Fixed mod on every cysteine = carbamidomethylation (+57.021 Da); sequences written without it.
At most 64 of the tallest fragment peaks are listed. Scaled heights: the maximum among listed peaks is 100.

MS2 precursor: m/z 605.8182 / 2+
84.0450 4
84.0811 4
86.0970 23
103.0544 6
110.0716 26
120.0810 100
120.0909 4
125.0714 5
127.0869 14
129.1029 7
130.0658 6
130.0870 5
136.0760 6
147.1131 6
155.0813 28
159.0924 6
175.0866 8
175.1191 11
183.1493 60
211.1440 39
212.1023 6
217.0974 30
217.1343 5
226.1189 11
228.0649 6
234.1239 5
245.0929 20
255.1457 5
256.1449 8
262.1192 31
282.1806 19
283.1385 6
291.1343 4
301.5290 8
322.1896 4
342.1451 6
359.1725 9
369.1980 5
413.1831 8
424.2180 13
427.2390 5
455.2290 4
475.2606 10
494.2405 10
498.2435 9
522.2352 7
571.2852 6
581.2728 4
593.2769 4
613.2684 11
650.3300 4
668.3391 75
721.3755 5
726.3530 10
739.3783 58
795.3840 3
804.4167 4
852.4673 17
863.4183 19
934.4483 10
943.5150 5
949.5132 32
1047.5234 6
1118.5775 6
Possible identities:
#1 FNPLAPFGGYK: confident
PTMs: none; Chemical formula: C60H83N13O14; Theoretical neutral mass: 1209.6182 Da; Intensity explained: 63%; Bonds covered: 7 of 10; Protein match: Aldehyde dehydrogenase family protein (OGH68_07245, A0ABY6I2S5); Location: 430-440
Ion assignments:
147.1131,y1
424.2180,y4
571.2852,y5
668.3391,y6
739.3783,y7
852.4673,y8
949.5132,y9
475.2606,y9++
262.1192,b2
359.1725,b3
129.1029,y1-H2O
130.0870,y1-NH3
245.0929,b2-NH3
342.1451,b3-NH3
455.2290,b4-NH3
234.1239,a2
183.1493,int. PL-CO
211.1440,int. PL
212.1023,int. NP
282.1806,int. PLA
522.2352,int. PFGGY
84.0811,imm. K-NH3
86.0970,imm. L/I
120.0810,imm. F
136.0760,imm. Y

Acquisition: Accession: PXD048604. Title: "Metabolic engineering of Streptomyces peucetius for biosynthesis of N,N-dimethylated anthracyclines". Sample source (organism): Streptomyces peucetius subsp. caesius. Cleavage enzyme: trypsin. The peptide ions were fragmented by HCD; the mass spectrometer was Q Exactive HF.